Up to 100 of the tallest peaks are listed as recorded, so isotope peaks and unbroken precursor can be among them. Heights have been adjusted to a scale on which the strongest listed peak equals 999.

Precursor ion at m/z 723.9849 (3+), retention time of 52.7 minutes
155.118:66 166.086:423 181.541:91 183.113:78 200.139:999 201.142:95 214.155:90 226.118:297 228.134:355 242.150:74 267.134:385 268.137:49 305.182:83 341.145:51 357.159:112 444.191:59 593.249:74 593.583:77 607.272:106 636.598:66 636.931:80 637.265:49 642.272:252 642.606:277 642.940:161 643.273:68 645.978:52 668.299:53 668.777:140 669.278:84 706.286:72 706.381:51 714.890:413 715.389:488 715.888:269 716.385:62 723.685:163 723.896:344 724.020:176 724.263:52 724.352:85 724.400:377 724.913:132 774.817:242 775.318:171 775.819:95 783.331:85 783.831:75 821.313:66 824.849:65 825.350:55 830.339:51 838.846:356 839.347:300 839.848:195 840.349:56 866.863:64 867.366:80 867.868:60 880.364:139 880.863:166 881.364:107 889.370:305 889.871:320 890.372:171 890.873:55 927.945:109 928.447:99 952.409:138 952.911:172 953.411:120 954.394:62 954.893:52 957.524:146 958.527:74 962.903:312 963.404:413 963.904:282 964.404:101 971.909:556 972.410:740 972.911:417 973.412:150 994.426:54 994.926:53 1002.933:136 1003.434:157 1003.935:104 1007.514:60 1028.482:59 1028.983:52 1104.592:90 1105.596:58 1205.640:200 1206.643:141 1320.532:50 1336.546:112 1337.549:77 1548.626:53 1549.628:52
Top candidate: NIPQMSFDDTEREPDQTF (0.99)
PTMs: none; Elemental formula: C92H136N24O35S; Calculated mass: 2168.9321 Da; Share of listed intensity explained: 41%; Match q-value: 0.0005; Protein's organism: Homo sapiens; Neutral mass: 2168.933 Da; Specificity: one end was not made by the enzyme
Fragment matches: 166.09 [y(1)] | 200.14 [a(2)] | 201.14 [a(2)+i] | 228.13 [b(2)] | 267.13 [y(2)] | 268.14 [y(2)+i] | 341.15 [internal PDQ] | 357.16 [internal PQM] | 444.19 [internal PQMS] | 607.27 [y(5)] | 706.29 [internal PQMSFD] | 952.41 [b(16)^2] | 952.91 [b(16)^2+i] | 953.41 [b(16)^2+2i] | 962.90 [y(16)-H2O^2] | 963.40 [y(16)-NH3^2] | 963.90 [y(16)-NH3^2+i] | 964.40 [y(16)-NH3^2+2i] | 971.91 [y(16)^2] | 972.41 [y(16)^2+i] | 972.91 [y(16)^2+2i] | 973.41 [y(16)^2+3i] | 994.43 [b(17)-NH3^2] | 994.93 [b(17)-NH3^2+i] | 1002.93 [b(17)^2] | 1003.43 [b(17)^2+i] | 1003.94 [b(17)^2+2i]

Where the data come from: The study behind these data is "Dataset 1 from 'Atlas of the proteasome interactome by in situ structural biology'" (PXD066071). The biological material was derived from Homo sapiens. Conditions of this sample: treatment: in situ SDA crosslinking with UV; fraction: SEC fraction 8. The peptides come from proteins digested with trypsin. Note that the instrument was Orbitrap Eclipse.